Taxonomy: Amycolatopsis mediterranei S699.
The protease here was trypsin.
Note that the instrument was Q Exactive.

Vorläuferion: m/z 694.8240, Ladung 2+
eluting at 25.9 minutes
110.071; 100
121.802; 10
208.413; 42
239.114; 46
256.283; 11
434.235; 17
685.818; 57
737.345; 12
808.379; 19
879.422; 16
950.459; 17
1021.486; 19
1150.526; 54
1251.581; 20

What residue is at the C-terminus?
Arginine, written R.

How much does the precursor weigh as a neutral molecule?
1387.633 Da, calculated as (m/z − 1.00728) × 2.

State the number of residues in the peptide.
14 residues long.

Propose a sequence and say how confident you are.
HTEAAAATSDSTAR (firm, 99%)

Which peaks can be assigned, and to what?
110.071 (Imm-H); 239.114 (b2); 434.235 (y4); 685.818 (parent-H2O++); 737.345 (y7); 808.379 (y8); 879.422 (y9); 950.459 (y10); 1021.486 (y11); 1150.526 (y12); 1251.581 (y13)